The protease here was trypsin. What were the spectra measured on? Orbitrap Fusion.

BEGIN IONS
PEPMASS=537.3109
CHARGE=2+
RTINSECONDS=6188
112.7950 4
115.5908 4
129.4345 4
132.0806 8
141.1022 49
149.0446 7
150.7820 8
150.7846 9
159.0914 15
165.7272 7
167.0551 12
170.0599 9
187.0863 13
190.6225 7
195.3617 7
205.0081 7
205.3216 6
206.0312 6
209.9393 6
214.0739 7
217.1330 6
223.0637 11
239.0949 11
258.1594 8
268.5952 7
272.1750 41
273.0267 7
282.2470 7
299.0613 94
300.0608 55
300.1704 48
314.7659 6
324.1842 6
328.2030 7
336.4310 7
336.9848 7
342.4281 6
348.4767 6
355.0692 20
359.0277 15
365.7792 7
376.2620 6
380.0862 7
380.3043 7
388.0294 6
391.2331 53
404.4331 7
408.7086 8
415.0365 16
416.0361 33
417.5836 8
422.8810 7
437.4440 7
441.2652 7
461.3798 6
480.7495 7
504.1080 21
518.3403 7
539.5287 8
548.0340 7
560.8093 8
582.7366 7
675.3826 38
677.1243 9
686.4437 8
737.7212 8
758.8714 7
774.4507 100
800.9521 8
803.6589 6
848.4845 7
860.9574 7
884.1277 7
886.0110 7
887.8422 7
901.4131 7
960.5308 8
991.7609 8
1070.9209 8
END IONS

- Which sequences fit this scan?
  LWVGNLPFK
Certainty: 0.99

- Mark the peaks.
  391.2331 y3 | 675.3826 y6 | 774.4507 y7 | 960.5308 y8 | 300.1704 b2 | 272.1750 a2 | 159.0914 W immonium

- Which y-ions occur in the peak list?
  y3, y6, y7 and y8.

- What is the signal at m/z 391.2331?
  m/z 391.2331 is assigned as y3, that is, the last 3 residues (PFK), charge 1+.